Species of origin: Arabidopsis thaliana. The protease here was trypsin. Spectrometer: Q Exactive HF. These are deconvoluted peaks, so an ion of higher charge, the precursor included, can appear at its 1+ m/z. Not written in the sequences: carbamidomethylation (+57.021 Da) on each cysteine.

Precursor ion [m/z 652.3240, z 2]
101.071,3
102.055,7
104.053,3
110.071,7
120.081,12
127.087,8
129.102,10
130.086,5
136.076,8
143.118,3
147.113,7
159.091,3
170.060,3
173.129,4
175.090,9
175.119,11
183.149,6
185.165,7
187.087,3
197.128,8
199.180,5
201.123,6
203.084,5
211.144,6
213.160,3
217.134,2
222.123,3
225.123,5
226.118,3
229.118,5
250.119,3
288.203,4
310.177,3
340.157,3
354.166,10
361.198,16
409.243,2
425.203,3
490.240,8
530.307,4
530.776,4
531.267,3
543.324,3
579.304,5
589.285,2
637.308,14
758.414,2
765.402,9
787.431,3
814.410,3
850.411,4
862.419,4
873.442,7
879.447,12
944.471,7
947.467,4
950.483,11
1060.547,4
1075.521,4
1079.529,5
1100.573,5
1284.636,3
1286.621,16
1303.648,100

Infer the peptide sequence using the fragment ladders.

The precursor ion (m/z 652.3240, charge 2+) has a neutral mass of 1302.633 Da.

y-ion series, C-terminus onward, starting at 19.018 (water plus a proton):
y1 175.119: +156.101 = R
y2 361.198: +186.079 = W
y3 490.240: +129.042 = E
y4 637.308: +147.068 = F
y5 765.402: +128.094 = K
y6 879.447: +114.045 = N
y7 950.483: +71.036 = A
y8 1079.529: +129.046 = E
Gap between the last y ion and the whole peptide (MH+): 224.11 = an open gap

b ions, from the N-terminus, starting at a proton (1.007):
b(n) 225.123: +224.116 = an open gap
b(n) 354.166: +129.043 = E
b(n) 425.203: +71.037 = A
b(n) 814.410: +389.207 = an open gap
Step from the final b ion to the whole peptide (MH+ - H2O): 471.22 = an open gap

What the steps support is [gap 224.116]EANKFEWR; they leave the rest open.

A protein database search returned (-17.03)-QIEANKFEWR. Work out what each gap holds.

(-17.03)-QI weighs 224.116, for the gap of 224.116.
Peptide mass: 1302.636 Da (calculated).

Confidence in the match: 0.99
What each peak is:
mz,ion
101.071,imm. Q
102.055,imm. E
120.081,imm. F
159.091,imm. W
175.119,y1
197.128,a2
225.123,b2
354.166,b3
361.198,y2
425.203,b4
490.240,y3
531.267,y8-H2O++
637.308,y4
765.402,y5
814.410,b7
862.419,y6-NH3
879.447,y6
950.483,y7
1079.529,y8
1303.648,p